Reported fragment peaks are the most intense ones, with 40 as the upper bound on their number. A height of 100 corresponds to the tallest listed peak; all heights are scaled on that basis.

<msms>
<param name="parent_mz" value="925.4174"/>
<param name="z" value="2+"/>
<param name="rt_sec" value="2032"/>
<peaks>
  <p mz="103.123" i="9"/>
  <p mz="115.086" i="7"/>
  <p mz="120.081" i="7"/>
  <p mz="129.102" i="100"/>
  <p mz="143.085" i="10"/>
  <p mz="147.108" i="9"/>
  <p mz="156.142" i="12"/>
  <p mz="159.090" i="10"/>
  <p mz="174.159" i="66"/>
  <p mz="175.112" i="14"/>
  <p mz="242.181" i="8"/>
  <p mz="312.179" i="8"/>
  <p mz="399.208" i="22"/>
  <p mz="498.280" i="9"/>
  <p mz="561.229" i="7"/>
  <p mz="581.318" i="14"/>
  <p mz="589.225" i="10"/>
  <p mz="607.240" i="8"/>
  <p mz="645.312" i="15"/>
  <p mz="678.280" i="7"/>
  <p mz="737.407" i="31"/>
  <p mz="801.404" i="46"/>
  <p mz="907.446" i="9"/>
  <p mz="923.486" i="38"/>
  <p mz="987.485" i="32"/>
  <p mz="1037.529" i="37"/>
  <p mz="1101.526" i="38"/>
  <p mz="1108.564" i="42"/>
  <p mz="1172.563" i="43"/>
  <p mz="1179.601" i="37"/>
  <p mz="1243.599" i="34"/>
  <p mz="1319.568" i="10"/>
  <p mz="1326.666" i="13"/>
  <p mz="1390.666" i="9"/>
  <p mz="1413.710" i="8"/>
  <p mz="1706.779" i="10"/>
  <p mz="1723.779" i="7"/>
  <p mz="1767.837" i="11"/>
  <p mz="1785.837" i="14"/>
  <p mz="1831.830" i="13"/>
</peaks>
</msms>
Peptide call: AAN(deam)DSFAANWGVM(ox)VSHR
P(correct): 90%
Calculated mass: 1848.8213 Da
Backbone bonds with an ion: 10 of 16
Measured neutral mass: 1848.820 Da
Residues the ladder does not order: A1-S5, G11-V12, H16-R17
Fragment matches:
a2+	115.086
immonium F	120.081
immonium W	159.090
y2+	312.179
y3+	399.208
y4+	498.280
y5-CH4SO+	581.318
b6-H2O+	589.225
b6+	607.240
y5+	645.312
b7+	678.280
y7-CH4SO+	737.407
y7+	801.404
y8-CH4SO+	923.486
y8+	987.485
y9-CH4SO+	1037.529
y9+	1101.526
y10-CH4SO+	1108.564
y10+	1172.563
y11-CH4SO+	1179.601
y11+	1243.599
y12-CH4SO+	1326.666
y12+	1390.666
y13-CH4SO+	1413.710

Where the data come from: Cleaved with trypsin.